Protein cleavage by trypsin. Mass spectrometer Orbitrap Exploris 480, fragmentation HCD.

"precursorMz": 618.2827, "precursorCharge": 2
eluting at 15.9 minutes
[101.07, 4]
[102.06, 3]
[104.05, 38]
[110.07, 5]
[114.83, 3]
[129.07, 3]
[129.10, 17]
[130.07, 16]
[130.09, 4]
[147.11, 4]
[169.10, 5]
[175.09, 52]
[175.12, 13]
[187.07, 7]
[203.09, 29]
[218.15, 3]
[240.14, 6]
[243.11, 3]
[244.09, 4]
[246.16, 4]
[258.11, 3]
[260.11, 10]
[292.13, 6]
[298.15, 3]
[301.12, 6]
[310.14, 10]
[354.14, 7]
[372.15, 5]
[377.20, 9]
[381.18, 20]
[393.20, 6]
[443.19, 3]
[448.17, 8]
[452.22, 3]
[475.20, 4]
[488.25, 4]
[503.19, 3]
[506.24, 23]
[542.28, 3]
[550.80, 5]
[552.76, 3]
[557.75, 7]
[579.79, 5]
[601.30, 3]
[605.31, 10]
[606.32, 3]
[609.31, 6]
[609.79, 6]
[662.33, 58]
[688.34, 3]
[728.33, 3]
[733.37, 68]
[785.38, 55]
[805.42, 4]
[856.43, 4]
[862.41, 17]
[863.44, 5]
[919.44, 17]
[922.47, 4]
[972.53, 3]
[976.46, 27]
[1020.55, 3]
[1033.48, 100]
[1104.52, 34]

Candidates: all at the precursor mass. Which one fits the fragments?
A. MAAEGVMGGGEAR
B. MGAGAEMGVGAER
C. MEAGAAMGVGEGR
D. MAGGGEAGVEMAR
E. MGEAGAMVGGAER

Answer: D, MAGGGEAGVEMAR.

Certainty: secure
Annotated peaks: 101.07: internal AG-CO; 102.06: imm. E; 104.05: imm. M; 129.07: internal AG; 175.09: a2; 175.12: y1; 187.07: internal GE; 203.09: b2; 243.11: internal AGGG; 244.09: internal GGE; 246.16: y2; 258.11: internal GEA; 260.11: b3; 301.12: internal GGGE; 377.20: y3; 475.20: a6; 503.19: b6; 506.24: y4; 552.76: y12(2+); 605.31: y5; 662.33: y6; 733.37: y7; 862.41: y8; 919.44: y9; 976.46: y10; 1033.48: y11; 1104.52: y12